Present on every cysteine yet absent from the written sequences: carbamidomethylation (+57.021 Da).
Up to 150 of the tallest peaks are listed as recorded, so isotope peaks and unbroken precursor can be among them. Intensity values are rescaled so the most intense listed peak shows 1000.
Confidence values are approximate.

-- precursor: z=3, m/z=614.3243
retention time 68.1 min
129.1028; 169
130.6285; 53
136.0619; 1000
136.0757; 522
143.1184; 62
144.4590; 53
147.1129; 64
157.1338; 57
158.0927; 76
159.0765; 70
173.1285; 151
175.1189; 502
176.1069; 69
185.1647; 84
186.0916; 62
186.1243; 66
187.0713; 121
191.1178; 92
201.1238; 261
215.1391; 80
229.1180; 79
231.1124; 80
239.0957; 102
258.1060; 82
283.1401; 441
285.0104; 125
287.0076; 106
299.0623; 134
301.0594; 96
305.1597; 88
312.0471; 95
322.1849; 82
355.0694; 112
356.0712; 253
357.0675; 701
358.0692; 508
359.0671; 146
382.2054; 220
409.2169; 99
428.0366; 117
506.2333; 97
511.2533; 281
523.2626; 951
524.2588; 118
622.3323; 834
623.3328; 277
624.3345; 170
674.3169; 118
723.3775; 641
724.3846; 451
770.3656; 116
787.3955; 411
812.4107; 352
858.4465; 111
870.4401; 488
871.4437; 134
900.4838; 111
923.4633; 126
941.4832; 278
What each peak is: 136.0757 -> imm. Y; 158.0927 -> y1-NH3; 173.1285 -> TV-CO internal; 175.1189 -> y1; 201.1238 -> TV internal; 229.1180 -> VE internal; 283.1401 -> PAN internal; 305.1597 -> y2-NH3; 322.1849 -> y2; 382.2054 -> PANV internal; 409.2169 -> y3; 506.2333 -> y4-NH3; 511.2533 -> PANVE internal; 523.2626 -> y4; 622.3323 -> y5; 623.3328 -> y5 isotope; 624.3345 -> y5 2nd isotope; 674.3169 -> PANVEY internal; 723.3775 -> y6; 724.3846 -> y6 isotope; 770.3656 -> b7-NH3; 787.3955 -> b7; 870.4401 -> y7; 871.4437 -> y7 isotope; 900.4838 -> b8; 923.4633 -> y8-H2O; 941.4832 -> y8
Peptide: LPANVEYLAFTVNSFR (almost certain, 99%)
Modified residues: none; Elemental formula: C86H129N21O24; Bonds covered: 9 of 15; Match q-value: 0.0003; Order taken from the database: L1-Y7

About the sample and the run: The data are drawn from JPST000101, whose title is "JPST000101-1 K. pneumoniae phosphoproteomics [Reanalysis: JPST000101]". Taxon: Klebsiella pneumoniae. Experimental condition: extract: phosphopeptide enrichment. Protease for the digest: trypsin. Run on TripleTOF 5600.